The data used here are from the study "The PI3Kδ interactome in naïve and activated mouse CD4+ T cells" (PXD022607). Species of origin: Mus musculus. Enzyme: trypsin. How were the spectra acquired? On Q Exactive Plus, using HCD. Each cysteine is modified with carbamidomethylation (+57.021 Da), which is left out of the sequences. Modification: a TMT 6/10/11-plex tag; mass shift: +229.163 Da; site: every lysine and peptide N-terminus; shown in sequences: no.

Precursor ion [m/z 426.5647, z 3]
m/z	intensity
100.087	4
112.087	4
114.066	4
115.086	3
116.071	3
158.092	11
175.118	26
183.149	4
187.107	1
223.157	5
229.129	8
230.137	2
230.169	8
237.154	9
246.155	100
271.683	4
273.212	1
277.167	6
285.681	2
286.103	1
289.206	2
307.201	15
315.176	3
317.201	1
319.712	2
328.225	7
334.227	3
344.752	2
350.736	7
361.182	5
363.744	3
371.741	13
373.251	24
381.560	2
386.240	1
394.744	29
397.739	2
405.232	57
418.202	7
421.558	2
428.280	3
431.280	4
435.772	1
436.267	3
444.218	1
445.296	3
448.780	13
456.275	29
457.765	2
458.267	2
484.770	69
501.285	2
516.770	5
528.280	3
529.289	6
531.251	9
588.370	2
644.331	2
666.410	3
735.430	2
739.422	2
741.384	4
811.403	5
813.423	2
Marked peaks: y1 +R (175.118), y2 +A (246.155), y3 +D (361.182), b1 +S (317.201), b2 2+ +R (237.154), b3 2+ +P (285.681), b7 2+ (516.770), y1-NH3 (158.092), y2-NH3 (229.129), y4-CH4SO (444.218), y5-CH4SO (531.251), y6-CH4SO (644.331), y7-CH4SO (741.384), b2-NH3 (456.275), b3-NH3 2+ (277.167), b4-NH3 (666.410), a1 (289.206), prec-CH4SO 3+ (405.232), immonium R-NH3 (112.087), whole tag (230.169)
Shortlist:
* SRPLSM[+15.9949]DAR 99%
PTMs: oxidation on M6; Precursor mass error: -3.0 ppm; Intensity explained: 51%; Bond coverage: 6 of 8; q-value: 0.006; Protein match: Serine/threonine-protein kinase 10 (Stk10, O55098); Protein positions: 412-420; Protein's organism: Mus musculus; Observed mass: 1276.672 Da